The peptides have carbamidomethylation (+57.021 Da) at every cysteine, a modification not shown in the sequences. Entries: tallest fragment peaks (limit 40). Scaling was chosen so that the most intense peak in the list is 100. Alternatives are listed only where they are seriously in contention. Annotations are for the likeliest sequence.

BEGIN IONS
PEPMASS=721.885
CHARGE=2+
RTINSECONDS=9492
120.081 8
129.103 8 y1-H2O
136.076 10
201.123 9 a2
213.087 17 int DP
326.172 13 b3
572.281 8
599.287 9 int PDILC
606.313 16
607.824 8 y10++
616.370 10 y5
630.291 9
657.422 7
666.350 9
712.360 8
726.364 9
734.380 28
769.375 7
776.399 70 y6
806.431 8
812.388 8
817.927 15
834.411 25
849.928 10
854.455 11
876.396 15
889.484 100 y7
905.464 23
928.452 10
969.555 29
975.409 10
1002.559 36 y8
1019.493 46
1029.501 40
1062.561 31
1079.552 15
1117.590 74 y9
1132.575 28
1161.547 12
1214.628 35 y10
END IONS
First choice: IDPDILCLQEVK
Confidence: 99%
Could also be: none close
Mods: only the fixed ones; Calculated monoisotopic mass: 1441.7487 Da; Measured neutral mass: 1441.755 Da

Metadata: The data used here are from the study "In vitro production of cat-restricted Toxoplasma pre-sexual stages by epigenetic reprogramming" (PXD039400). Species in the dataset: Homo sapiens and Toxoplasma gondii RH. The study tests whether the transcription factors AP2XII-1 and AP2XI-2 repress merozoite genes in Toxoplasma tachyzoites. Human fibroblasts were infected with an RH strain in which both factors carry auxin-inducible degrons. The cells were treated with indole-3-acetic acid for 24, 32 or 48 h or mock-treated, and whole-proteome changes were measured in three biological replicates per condition. The proteins were cleaved with trypsin. The data come from Q Exactive HF.